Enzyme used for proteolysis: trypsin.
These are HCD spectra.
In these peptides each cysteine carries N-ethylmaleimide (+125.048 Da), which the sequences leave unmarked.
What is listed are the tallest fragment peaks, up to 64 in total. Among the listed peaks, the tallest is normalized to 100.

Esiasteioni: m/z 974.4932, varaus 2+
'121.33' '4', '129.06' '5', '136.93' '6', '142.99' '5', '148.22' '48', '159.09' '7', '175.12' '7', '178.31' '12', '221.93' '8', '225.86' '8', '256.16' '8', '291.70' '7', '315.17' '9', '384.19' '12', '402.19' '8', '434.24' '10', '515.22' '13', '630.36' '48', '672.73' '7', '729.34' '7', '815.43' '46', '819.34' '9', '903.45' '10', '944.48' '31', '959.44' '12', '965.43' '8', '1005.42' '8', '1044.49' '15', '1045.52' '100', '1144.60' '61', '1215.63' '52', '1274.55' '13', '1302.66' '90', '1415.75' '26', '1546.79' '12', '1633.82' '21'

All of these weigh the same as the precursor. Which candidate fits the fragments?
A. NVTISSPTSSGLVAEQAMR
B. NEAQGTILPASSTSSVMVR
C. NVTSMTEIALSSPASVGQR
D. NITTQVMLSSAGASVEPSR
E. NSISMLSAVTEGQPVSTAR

E

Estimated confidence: firm, 99%
What each peak is:
- y1+, 175.12
- b3+, 315.17
- b4-H2O+, 384.19
- b4+, 402.19
- y4+, 434.24
- b5-H2O+, 515.22
- y6+, 630.36
- y8+, 815.43
- b9+, 903.45
- y9+, 944.48
- y10+, 1045.52
- y11+, 1144.60
- y12+, 1215.63
- y13+, 1302.66
- y14+, 1415.75
- y15+, 1546.79
- y16+, 1633.82